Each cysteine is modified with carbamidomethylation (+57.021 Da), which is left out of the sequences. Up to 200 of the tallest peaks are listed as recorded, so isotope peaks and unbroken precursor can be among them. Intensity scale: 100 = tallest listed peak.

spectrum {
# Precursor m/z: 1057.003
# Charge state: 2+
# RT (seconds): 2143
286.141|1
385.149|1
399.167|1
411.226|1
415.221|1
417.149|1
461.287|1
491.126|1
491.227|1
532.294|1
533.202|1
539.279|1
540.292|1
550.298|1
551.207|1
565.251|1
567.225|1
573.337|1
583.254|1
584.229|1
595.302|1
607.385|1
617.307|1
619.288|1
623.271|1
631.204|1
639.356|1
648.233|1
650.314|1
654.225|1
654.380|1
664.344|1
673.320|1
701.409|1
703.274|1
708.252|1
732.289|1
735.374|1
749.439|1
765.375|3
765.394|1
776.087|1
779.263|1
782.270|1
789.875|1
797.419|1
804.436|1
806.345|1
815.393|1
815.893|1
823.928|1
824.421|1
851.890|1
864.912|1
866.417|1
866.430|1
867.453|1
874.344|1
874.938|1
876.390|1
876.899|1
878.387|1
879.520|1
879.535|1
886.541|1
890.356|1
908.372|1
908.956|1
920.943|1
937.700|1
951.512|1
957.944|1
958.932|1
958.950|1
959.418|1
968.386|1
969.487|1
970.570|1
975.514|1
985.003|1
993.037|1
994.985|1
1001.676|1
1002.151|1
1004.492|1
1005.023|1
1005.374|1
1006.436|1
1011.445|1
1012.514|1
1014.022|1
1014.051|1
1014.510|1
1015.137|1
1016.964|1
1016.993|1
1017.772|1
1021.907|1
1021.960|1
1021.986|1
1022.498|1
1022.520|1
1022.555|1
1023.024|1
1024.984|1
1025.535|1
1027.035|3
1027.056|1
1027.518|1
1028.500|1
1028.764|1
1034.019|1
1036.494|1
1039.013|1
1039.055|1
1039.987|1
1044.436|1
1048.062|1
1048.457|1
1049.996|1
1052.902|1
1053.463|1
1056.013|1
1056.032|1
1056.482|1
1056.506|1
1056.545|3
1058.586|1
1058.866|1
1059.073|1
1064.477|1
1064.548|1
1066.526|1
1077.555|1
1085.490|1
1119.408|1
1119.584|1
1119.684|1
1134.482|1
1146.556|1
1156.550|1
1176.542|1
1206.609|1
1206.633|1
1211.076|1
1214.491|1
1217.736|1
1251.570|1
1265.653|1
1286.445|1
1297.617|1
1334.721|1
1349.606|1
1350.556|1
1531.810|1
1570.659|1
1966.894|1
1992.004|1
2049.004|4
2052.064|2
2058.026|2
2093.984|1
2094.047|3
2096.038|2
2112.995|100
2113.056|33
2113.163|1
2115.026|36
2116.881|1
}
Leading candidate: AQM[Oxidation]DADMKNILTPEQYTK, probability 60%
Measured neutral mass: 2111.991 Da
Ion assignments: 2112.995 = parent; 765.375 = y6; 533.202 = b5; 1966.894 = b17; 648.233 = b6; 866.430 = y7; 539.279 = y4; 779.263 = b7; 1134.482 = b10; 584.229 = b6-CH4SO; 631.204 = b6-NH3; 851.890 = b15^2; 650.314 = y5-H2O; 874.938 = y15-H2O^2; 1334.721 = y11; 411.226 = y3; 595.302 = y10-NH3^2; 1206.633 = y10

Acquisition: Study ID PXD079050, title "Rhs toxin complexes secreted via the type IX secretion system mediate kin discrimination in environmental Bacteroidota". Taxonomy: Chryseobacterium nematophagum. Sample details: material: culture supernatant (secreted proteins); genotype: wild type; time: overnight culture; extract: TCA precipitation. Cleavage enzyme: trypsin. Instrument = timsTOF HT.